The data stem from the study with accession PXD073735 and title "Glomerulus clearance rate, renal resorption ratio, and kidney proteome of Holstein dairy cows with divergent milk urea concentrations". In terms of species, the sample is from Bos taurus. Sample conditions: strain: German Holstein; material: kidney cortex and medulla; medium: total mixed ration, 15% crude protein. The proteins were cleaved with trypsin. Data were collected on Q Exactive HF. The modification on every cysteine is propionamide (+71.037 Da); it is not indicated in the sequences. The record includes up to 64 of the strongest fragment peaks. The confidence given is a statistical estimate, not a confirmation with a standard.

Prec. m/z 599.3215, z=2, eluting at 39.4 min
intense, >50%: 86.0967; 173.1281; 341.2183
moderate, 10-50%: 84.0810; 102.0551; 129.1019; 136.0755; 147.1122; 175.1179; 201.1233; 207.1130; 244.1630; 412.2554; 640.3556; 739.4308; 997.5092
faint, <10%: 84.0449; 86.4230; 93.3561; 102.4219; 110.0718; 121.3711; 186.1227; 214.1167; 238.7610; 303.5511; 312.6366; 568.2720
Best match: SIEEVEVAPPK
Certainty: near certain
Modified residues: none
Matched intensity: 76%
Bond coverage: 7 of 10
Precursor neutral mass: 1196.628 Da
Specificity: one end was not made by the enzyme
Residues whose order the peaks leave open: S1-I2, E6-V7
Fragment annotation:
- 147.1122: y1
- 244.1630: y2
- 341.2183: y3
- 412.2554: y4
- 640.3556: y6
- 739.4308: y7
- 997.5092: y9
- 201.1233: b2
- 129.1019: y1-H2O
- 173.1281: a2
- 84.0449: Imm-E-H2O
- 84.0810: Imm-K-NH3
- 86.0967: Imm-L/I
- 102.0551: Imm-E